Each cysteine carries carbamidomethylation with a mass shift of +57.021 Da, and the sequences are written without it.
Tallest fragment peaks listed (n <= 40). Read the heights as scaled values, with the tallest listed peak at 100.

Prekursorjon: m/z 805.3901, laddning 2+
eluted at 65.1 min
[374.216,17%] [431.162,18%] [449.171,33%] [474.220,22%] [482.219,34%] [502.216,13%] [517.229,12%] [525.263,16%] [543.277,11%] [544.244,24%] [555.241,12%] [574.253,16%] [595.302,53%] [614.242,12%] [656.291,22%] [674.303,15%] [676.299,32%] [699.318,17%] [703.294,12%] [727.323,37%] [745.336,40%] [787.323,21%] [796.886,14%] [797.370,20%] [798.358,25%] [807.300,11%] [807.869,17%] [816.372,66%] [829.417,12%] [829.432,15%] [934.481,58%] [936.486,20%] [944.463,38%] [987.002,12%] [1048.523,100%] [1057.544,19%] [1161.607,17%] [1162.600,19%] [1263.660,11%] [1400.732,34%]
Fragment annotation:
ion	m/z
b4-H2O	431.162
b4	449.171
y3	482.219
b5-H2O	544.244
y4	595.302
b6	676.299
b7-H2O	787.323
y7	934.481
y8	1048.523
y9	1161.607
Matches:
1. MTDTINEPILFCR	90%
Elemental formula: C69H112N18O22S2 | Precursor mass error: +1.0 ppm | Share of listed intensity explained: 39% | Cleavages seen: 5 of 12 | Neutral mass: 1608.766 Da | Order not fixed by the main ion series: M1-T4, E7-I9, F11-R13

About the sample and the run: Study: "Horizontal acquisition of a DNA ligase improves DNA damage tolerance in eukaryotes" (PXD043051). Origin (species): Adineta vaga. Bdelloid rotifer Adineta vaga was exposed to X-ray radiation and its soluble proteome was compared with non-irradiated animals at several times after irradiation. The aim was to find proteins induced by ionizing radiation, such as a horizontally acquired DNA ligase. The sample: material: whole animal soluble protein extract. Proteins were digested with trypsin. The spectra were recorded on timsTOF Pro.